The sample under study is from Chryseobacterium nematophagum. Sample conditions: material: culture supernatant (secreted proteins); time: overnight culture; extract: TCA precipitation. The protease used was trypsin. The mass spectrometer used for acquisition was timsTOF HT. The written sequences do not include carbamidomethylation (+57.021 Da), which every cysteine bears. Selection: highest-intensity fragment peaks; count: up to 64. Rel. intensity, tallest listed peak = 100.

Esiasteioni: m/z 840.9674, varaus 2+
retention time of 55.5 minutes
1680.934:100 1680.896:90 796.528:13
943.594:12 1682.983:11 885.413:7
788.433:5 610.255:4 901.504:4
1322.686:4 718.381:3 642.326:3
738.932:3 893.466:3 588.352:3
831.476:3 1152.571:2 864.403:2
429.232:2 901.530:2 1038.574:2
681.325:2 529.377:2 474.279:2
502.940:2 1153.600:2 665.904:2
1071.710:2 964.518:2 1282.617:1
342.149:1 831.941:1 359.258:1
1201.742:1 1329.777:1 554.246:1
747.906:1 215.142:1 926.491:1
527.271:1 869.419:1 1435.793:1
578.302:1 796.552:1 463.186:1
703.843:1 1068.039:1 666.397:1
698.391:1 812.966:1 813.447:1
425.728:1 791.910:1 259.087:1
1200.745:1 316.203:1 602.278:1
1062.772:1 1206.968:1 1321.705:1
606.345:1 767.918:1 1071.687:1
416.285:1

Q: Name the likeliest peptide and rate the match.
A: GFFEEKFPVALGIVK
Match probability: 90%
Could also be: none close

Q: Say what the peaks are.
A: 359.258 [y3], 416.285 [y4], 529.377 [y5], 610.255 [b5], 718.381 [b13++], 738.932 [y13++], 767.918 [b14++], 796.528 [y8], 885.413 [b7], 943.594 [y9], 1071.687 [y10], 1152.571 [b10], 1200.745 [y11], 1201.742 [y11 isotope], 1322.686 [b12], 1329.777 [y12], 1680.934 [precursor]

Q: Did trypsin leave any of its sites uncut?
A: Missed cleavages: 1; C-terminal to K6.

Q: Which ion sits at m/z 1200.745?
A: The ion y11 accounts for m/z 1200.745: the last 11 residues (EKFPVALGIVK), charge 1+.

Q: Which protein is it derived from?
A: SRPBCC domain-containing protein (D1632_12790, A0A3M7LAK1), residues 121 to 135.

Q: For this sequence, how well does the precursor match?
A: Compared with the calculated m/z (840.9716), the error amounts to -5.0 ppm.